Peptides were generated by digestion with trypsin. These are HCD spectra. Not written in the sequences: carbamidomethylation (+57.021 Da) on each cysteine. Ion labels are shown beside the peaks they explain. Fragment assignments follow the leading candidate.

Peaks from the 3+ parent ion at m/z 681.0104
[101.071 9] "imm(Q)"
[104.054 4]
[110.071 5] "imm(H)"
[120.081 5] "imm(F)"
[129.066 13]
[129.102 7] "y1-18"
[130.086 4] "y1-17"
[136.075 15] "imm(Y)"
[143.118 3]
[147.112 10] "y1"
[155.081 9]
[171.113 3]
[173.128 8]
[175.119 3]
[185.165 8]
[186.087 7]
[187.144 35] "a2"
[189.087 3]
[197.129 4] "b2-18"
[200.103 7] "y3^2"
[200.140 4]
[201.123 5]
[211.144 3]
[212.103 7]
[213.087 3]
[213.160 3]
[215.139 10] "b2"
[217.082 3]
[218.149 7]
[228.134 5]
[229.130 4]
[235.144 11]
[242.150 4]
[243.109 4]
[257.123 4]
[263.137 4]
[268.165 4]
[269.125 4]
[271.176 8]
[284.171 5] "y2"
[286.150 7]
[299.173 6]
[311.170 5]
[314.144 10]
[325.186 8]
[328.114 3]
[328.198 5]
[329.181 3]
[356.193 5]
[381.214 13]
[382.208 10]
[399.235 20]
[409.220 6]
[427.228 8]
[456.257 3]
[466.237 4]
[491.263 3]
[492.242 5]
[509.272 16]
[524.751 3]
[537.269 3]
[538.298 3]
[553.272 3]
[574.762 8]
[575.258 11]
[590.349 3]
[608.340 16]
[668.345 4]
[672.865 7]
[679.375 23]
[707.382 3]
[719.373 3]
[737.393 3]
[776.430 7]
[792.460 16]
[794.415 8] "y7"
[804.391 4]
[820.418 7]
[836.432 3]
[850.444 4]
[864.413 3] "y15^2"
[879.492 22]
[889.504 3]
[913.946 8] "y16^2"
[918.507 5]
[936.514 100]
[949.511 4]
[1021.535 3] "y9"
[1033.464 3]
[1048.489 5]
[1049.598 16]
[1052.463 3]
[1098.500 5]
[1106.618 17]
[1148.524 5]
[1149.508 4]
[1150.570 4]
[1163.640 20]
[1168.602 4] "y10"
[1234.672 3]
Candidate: TIVDGYSHFNLPVAQDHK
Probability correct: 0.80
Measured neutral mass: 2040.009 Da